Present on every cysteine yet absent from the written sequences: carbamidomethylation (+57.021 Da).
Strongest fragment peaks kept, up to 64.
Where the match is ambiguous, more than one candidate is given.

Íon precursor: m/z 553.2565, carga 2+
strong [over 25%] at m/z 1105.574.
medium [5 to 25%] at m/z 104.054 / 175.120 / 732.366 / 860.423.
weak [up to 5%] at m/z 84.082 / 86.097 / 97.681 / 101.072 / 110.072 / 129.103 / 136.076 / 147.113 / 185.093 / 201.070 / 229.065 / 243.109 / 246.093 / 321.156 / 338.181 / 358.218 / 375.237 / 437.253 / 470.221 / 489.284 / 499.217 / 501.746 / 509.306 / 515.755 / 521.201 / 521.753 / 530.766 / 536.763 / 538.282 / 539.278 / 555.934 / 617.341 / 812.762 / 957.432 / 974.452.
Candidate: MNQDQNTVR
Confidence: 99%
Mods: none
Elemental formula: C42H72N16O17S
Share of listed intensity explained: 24%
Cleavages seen: 6 of 8
Neutral mass: 1104.498 Da
Order taken from the database: M1-N2, T7-V8
Peak labels: immonium Q (101.07), immonium M (104.05), y1 (175.12), b2-NH3 (229.07), b2 (246.09), y3 (375.24), y4 (489.28), y5 (617.34), y6 (732.37), y7 (860.42), y8-NH3 (957.43)

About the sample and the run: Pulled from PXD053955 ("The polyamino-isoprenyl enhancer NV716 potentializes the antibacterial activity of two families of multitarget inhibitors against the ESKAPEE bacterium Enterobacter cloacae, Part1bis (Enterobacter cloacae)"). In terms of species, the sample is from Enterobacter cloacae. Recorded for this sample: strain: ATCC 23355; material: cell lysate; extract: streptavidin enrichment of click-labelled proteins. Proteins were proteolysed with trypsin. Instrument for these spectra: Q Exactive Plus. Charge deconvolution was applied to those fragments whose charge was readable.